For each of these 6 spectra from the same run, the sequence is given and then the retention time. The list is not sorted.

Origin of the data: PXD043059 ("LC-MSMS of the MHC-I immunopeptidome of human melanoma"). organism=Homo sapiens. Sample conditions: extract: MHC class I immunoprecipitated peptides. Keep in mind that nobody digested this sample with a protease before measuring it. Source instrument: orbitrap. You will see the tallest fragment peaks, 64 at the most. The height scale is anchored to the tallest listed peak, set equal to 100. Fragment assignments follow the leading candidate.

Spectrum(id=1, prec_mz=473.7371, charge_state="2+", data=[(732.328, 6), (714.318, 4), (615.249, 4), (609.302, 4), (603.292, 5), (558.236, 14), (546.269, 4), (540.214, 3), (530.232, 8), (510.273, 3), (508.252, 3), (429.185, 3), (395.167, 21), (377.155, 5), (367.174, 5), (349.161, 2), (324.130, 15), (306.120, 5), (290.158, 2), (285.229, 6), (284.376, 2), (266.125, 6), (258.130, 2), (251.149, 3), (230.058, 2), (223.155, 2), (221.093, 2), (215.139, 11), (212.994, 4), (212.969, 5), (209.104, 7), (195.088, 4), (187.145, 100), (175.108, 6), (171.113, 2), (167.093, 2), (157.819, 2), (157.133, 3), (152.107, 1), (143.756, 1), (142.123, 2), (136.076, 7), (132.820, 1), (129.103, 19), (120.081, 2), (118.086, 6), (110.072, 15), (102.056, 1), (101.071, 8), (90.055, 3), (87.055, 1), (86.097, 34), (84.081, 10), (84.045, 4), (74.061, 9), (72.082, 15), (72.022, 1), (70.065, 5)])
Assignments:
118.09 → y1 +V
175.11 → y2 +G
546.27 → y5 +HAY
603.29 → y6 +G
732.33 → y7 +E
215.14 → b2 +TL
609.30 → b6
714.32 → y7-18
74.06 → a1
187.15 → a2
167.09 → int GH-28
195.09 → int GH
209.10 → int HA
221.09 → int YG
266.13 → int GHA
306.12 → int EGH-18
324.13 → int EGH
395.17 → int EGHA
72.08 → immonium V
84.05 → immonium E-18
86.10 → immonium L/I
102.06 → immonium E
110.07 → immonium H
136.08 → immonium Y
Best candidate: TLEGHAYGV (prob. 0.99)
Recorded at 46.4 min

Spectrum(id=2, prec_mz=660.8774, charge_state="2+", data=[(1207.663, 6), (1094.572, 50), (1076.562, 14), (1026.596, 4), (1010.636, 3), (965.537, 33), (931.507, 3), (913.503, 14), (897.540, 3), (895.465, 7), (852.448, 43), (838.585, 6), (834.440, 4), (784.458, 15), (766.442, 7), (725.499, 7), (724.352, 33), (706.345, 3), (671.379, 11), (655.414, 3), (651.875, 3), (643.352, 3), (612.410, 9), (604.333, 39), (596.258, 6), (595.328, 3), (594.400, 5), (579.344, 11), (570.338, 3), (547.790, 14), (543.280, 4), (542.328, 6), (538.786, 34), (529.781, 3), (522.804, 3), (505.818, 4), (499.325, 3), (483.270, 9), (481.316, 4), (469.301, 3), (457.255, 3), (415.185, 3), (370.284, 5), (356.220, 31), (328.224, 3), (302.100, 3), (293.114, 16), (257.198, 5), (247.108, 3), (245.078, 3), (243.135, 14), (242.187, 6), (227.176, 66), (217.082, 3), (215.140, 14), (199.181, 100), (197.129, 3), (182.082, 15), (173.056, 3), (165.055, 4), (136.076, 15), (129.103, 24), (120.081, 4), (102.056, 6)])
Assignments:
182.08 → y1 +Y
596.26 → y5
724.35 → y6 +K
852.45 → y7 +K
965.54 → y8 +I
483.27 → y8^2+
1094.57 → y9 +E
547.79 → y9^2+
1207.66 → y10 +L
604.33 → y10^2+
227.18 → b2 +LL
356.22 → b3 +E
469.30 → b4 +I
725.50 → b6 +KK
838.59 → b7 +I
1010.64 → b9 +GD
505.82 → b9^2+
570.34 → b10^2+ +E
293.11 → y2-18
706.35 → y6-18
834.44 → y7-18
1076.56 → y9-18
538.79 → y9-18^2+
595.33 → y10-18^2+
199.18 → a2
328.22 → a3
651.88 → parent-18^2+
173.06 → int GD
215.14 → int LE-28
217.08 → int DE-28
242.19 → int IK
243.14 → int LE
245.08 → int DE
257.20 → int KK
302.10 → int GDE
370.28 → int IKK
415.19 → int IGDE
499.33 → int EIKK
102.06 → immonium E
136.08 → immonium Y
Best candidate: LLEIKKIGDEY (prob. 0.99)
Recorded at 62.8 min

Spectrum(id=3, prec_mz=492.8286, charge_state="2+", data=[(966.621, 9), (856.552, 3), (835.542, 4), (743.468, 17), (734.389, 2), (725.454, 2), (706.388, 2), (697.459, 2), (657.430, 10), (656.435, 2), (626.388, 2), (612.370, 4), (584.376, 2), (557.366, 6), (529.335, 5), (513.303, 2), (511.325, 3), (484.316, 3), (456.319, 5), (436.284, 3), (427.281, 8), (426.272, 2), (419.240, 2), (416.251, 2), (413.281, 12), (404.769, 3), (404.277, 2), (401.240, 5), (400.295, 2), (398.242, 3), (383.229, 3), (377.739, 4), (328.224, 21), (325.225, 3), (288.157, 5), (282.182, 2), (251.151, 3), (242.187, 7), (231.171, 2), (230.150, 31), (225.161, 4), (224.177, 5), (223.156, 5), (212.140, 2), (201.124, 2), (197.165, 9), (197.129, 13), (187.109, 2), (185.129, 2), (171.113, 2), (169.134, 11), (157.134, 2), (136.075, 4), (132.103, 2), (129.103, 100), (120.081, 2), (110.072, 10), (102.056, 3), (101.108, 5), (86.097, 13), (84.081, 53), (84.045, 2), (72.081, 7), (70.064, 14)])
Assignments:
132.10 → y1 +L
231.17 → y2 +V
328.22 → y3 +P
456.32 → y4 +K
557.37 → y5 +T
656.44 → y6 +V
743.47 → y7 +S
856.55 → y8 +L
242.19 → b2 +KL
529.34 → b5 +SVT
657.43 → b6 +K
427.28 → b8^2+ +PV
725.45 → y7-18
224.18 → b2-18
225.16 → b2-17
511.33 → b5-18
835.54 → b8-18
101.11 → a1
484.32 → parent-17^2+
288.16 → int SVT
325.23 → int KPV
401.24 → int LSVT
416.25 → int SVTK
426.27 → int VTKP
70.06 → immonium P
72.08 → immonium V
84.08 → immonium K-17
86.10 → immonium L/I
Best candidate: KLSVTKPVL (prob. 0.99)
Recorded at 53.0 min

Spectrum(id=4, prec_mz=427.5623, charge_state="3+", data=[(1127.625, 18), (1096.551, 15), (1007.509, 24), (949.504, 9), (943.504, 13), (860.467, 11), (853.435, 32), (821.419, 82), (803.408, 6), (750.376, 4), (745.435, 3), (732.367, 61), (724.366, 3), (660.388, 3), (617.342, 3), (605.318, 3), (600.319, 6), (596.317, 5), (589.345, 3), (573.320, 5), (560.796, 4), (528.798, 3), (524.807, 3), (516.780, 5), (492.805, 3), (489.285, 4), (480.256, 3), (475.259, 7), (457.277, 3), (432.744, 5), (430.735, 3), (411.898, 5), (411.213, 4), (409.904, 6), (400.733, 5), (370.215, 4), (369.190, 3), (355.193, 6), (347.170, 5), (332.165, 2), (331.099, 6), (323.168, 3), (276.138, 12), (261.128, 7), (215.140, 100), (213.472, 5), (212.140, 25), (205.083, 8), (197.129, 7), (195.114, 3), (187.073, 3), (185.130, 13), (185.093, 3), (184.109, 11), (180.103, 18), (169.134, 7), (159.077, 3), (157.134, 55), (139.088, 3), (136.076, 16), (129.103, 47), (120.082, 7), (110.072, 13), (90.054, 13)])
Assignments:
90.05 → y1 +A
205.08 → y2 +D
724.37 → y6
821.42 → y7 +P
411.21 → y7^2+
949.50 → y8 +K
475.26 → y8^2+
1096.55 → y9 +M[Oxidation]
605.32 → y10^2+ +L
185.13 → b2 +AL
332.17 → b3 +M[Oxidation]
400.73 → b7^2+
596.32 → b10^2+ +LYD
187.07 → y2-18
803.41 → y7-18
573.32 → y10-64^2+
1127.63 → b10-64
157.13 → a2
617.34 → int PSRLY
732.37 → int PSRLYD
136.08 → immonium Y
Best candidate: ALM[Oxidation]KPSRLYDA (prob. 0.99)
Recorded at 44.0 min

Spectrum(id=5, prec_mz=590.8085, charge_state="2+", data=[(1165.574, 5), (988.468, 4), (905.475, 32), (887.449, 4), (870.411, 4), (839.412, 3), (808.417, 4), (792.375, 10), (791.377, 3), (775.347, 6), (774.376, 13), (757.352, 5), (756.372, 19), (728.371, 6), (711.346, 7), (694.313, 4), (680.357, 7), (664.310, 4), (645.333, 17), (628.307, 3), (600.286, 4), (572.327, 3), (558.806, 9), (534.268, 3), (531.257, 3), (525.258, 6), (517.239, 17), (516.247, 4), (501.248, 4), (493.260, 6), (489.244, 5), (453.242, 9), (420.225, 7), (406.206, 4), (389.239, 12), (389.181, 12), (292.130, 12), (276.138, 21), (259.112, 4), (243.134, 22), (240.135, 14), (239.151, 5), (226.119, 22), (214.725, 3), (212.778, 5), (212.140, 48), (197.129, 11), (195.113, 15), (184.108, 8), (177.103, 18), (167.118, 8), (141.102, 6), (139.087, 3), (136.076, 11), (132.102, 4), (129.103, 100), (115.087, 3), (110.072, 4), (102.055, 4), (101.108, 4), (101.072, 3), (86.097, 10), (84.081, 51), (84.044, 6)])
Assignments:
132.10 → y1 +L
389.24 → y3 +KE
680.36 → y5 +YQ
808.42 → y6 +Q
905.48 → y7 +P
453.24 → y7^2+
276.14 → b2 +KM[Oxidation]
501.25 → b4 +PQ
664.31 → b5 +Y
792.38 → b6 +Q
525.26 → b8^2+ +KE
243.13 → y2-18
887.45 → y7-18
212.14 → b2-64
259.11 → b2-17
728.37 → b6-64
775.35 → b6-17
516.25 → b8-18^2+
101.11 → a1
558.81 → parent-64^2+
389.18 → int PQY
420.23 → int YQK
517.24 → int PQYQ
645.33 → int PQYQK
774.38 → int PQYQKE
84.04 → immonium E-18
84.08 → immonium K-17
86.10 → immonium L/I
101.07 → immonium Q
102.06 → immonium E
136.08 → immonium Y
Best candidate: KM[Oxidation]PQYQKEL (prob. 0.99)
Recorded at 34.2 min

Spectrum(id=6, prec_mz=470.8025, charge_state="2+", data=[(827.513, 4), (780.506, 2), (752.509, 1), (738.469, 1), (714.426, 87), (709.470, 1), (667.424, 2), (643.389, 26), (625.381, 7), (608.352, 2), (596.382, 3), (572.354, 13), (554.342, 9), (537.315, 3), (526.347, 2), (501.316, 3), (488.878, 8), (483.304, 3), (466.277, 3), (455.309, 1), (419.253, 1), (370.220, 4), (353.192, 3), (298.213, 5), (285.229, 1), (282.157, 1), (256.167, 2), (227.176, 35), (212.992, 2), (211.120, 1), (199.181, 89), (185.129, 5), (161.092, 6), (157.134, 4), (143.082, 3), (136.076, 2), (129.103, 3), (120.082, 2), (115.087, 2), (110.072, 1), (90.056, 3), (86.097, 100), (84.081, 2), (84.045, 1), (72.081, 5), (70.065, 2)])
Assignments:
90.06 → y1 +A
161.09 → y2 +A
501.32 → y5 +RLA
572.35 → y6 +A
643.39 → y7 +A
714.43 → y8 +A
827.51 → y9 +L
227.18 → b2 +LL
298.21 → b3 +A
596.38 → b6 +AAR
709.47 → b7 +L
780.51 → b8 +A
143.08 → y2-18
199.18 → a2
157.13 → int LA-28
185.13 → int LA
256.17 → int LAA
370.22 → int AAAR
86.10 → immonium L/I
Best candidate: LLAAARLAAA (prob. 0.99)
Recorded at 61.7 min